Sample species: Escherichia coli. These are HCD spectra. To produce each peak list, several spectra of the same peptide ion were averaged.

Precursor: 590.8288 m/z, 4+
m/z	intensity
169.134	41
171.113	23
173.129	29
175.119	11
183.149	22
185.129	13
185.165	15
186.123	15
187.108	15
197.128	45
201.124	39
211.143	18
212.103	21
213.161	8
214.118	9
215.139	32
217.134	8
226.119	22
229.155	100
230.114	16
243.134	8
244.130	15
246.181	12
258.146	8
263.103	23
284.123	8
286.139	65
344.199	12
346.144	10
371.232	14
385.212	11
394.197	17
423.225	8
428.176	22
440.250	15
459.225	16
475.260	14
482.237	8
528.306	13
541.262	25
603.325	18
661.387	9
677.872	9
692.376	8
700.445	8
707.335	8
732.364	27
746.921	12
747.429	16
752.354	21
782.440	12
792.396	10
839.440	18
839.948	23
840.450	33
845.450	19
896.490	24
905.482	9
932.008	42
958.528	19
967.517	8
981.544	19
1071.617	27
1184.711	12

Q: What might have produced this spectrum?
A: IGDIVALDNQHILLIEQGRDK
Probability: 99%

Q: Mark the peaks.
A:
171.113  b2
244.130  y2-H2O
258.146  a3
286.139  b3
385.212  int GDIV
423.225  y7++
475.260  y4
603.325  y5
661.387  y11++
732.364  y6
782.440  y13++
839.948  y14++
840.450  y14++ isotope
845.450  y7
896.490  y15++
932.008  y16++
958.528  y8
981.544  y17++
1071.617  y9
1184.711  y10

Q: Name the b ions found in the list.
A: b2 and b3.

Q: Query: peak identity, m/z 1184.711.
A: At m/z 1184.711: y10, corresponding to the last 10 residues (ILLIEQGRDK), charge 1+.